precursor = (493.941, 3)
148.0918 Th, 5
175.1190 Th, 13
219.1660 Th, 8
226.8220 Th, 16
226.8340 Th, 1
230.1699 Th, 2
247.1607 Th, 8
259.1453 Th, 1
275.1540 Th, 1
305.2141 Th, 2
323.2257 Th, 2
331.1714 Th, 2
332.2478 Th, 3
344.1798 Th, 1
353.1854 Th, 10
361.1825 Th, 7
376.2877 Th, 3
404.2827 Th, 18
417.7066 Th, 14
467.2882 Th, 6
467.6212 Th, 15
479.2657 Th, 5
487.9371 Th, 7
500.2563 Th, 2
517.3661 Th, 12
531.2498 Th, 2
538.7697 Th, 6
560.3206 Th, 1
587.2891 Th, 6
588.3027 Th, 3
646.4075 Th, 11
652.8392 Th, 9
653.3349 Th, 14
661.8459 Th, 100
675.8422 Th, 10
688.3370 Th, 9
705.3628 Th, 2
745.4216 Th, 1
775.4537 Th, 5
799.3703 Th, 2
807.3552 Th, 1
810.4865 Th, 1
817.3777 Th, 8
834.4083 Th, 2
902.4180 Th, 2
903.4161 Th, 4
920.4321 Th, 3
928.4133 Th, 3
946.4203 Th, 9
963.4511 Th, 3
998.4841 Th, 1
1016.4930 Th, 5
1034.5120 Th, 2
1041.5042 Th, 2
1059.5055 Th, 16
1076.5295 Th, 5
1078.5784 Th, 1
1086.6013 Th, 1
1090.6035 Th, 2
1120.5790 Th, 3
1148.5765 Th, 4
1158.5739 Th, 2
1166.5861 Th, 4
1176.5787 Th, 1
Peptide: [TMTpro]-VLEQ[Deamidated]IAAQM[Oxidation]R (80%)
Observed mass: 1478.801 Da
Explained peaks:
175.1190,y1
305.2141,tag ion
353.1854,y6^2
376.2877,a1
404.2827,b1
417.7066,y7^2
487.9371,prec-H2O^3
517.3661,b2
538.7697,y9^2
646.4075,b3
688.3370,y6-NH3
705.3628,y6
775.4537,b4
817.3777,y7-NH3
834.4083,y7
946.4203,y8-NH3
963.4511,y8
1059.5055,y9-NH3
1076.5295,y9

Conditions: The sample was digested using trypsin. Source instrument: Orbitrap Fusion Lumos.